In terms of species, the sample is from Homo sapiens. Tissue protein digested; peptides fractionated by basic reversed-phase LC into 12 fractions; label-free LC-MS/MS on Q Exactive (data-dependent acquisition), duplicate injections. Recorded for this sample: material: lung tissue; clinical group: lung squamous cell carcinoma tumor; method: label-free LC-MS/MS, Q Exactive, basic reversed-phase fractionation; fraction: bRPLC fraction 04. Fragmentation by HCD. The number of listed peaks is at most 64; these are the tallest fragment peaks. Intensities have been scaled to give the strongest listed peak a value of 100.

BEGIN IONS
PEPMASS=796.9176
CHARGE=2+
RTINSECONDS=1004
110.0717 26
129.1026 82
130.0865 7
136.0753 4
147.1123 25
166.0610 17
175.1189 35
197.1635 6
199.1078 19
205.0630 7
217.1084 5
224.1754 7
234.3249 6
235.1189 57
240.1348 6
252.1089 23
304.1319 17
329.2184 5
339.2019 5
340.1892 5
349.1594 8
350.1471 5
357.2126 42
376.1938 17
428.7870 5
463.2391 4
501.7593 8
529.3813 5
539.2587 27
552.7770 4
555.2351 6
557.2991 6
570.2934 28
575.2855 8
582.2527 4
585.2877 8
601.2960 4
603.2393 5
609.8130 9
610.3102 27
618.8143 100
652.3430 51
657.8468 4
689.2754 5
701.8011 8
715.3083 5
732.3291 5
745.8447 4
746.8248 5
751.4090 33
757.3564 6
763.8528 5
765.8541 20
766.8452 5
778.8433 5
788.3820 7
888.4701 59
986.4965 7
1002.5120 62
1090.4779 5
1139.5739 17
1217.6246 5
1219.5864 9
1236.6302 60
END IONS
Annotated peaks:
175.1189	y1
376.1938	y3
539.2587	y4
652.3430	y5
751.4090	y6
888.4701	y7
1002.5120	y8
501.7593	y8^2
1139.5739	y9
570.2934	y9^2
1236.6302	y10
618.8143	y10^2
357.2126	b3
1219.5864	y10-NH3
609.8130	y10-H2O^2
224.1754	b2-H2O
339.2019	b3-H2O
340.1892	b3-NH3
329.2184	a3
235.1189	int PH
252.1089	int HN
349.1594	int PHN
350.1471	int DPH
585.2877	int PHNHV
110.0717	immonium H
136.0753	immonium Y
Candidate: KLDPHNHVLYSNR
Certainty: very high
Modified residues: none; Elemental formula: C70H109N23O20; Matched intensity: 65%; Cleavages seen: 9 of 12; Protein match: Stress-induced-phosphoprotein 1 (STIP1, P31948); Organism: Homo sapiens; Measured neutral mass: 1591.821 Da; Order taken from the database: K1-D3, S11-N12